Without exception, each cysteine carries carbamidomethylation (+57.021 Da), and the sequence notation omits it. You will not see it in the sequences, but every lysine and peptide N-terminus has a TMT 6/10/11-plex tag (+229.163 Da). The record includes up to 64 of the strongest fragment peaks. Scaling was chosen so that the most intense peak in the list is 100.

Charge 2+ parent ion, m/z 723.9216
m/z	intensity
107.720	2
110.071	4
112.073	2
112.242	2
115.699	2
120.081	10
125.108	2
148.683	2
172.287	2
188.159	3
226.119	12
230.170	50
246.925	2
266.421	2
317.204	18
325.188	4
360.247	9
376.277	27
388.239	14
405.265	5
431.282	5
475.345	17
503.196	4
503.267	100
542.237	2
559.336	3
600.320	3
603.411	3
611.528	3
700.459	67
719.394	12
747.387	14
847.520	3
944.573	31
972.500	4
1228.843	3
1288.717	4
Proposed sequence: SADPFPQVK
ID confidence: almost certain, 99%
Theoretical neutral mass: 1445.8284 Da; Mass error: +0.2 ppm; Bond coverage: 8 of 8; Cleavage: one end was not made by the enzyme; Order not fixed by the main ion series: none
Fragment annotation:
107.720	2	?
110.071	4	?
112.073	2	?
112.242	2	?
115.699	2	?
120.081	10	F immonium
125.108	2	?
148.683	2	?
172.287	2	?
188.159	3	?
226.119	12	internal PQ
230.170	50	cleaved tag
246.925	2	?
266.421	2	?
317.204	18	b1
325.188	4	internal PQV
360.247	9	a2
376.277	27	y1
388.239	14	b2
405.265	5	?
431.282	5	?
475.345	17	y2
503.196	4	?
503.267	100	b3
542.237	2	?
559.336	3	?
600.320	3	b4
603.411	3	y3
611.528	3	?
700.459	67	y4
719.394	12	a5
747.387	14	b5
847.520	3	y5
944.573	31	y6
972.500	4	b7
1228.843	3	?
1288.717	4	?

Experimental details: The origin of the sample is Homo sapiens. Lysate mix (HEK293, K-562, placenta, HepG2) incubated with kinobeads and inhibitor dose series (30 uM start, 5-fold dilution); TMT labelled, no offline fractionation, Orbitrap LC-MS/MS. Sample conditions: material: lysate mix of HEK293, K-562, HepG2 cells and placenta; method: kinobeads pull-down, TMT labelled. The peptides come from proteins digested with trypsin.